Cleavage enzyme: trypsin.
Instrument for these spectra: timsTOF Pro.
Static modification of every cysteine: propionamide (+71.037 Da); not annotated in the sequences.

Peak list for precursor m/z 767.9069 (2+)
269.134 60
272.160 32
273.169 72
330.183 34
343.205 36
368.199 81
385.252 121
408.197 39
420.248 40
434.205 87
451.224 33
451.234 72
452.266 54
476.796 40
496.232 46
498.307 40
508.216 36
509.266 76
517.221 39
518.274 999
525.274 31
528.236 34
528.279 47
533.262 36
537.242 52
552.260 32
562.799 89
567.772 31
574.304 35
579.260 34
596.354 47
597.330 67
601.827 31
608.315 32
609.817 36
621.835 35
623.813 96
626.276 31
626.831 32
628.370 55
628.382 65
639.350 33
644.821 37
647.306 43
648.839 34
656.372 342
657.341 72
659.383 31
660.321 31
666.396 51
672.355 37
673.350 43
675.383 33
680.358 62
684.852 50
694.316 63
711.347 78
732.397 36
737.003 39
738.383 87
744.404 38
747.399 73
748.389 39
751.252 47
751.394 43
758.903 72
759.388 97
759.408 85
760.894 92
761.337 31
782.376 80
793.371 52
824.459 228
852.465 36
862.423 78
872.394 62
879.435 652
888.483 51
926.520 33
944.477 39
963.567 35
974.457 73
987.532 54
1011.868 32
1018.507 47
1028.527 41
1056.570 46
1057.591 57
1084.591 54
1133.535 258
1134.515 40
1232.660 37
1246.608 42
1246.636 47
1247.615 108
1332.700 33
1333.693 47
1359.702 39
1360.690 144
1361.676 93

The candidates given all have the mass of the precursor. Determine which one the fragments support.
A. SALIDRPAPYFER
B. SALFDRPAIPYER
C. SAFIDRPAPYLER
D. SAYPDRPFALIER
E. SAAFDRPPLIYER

Option A.

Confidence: 0.99
Labelled peaks: 518.27 [y8(2+)]; 879.44 [y7]; 656.37 [b6]; 1133.54 [y9-17]; 824.46 [b8]; 1360.69 [b12]; 385.25 [b4]; 759.39 [p-17(2+)]; 623.81 [y10-17(2+)]; 434.21 [y3-17]; 759.41 [p-18(2+) 13C]; 782.38 [y6]; 711.35 [y5]; 862.42 [y7-17]; 509.27 [y8-18(2+)]; 451.23 [y3]; 758.90 [p-18(2+)]; 628.38 [a6]; 694.32 [y5-17]; 680.36 [y11-17(2+)]; 1084.59 [b10]; 1018.51 [y8-17]; 1333.69 [a12 13C]; 1246.61 [y10-17]; 498.31 [internal-LIDR]; 1359.70 [y11-17]; 639.35 [b6-17]; 1332.70 [a12]; 272.16 [b3]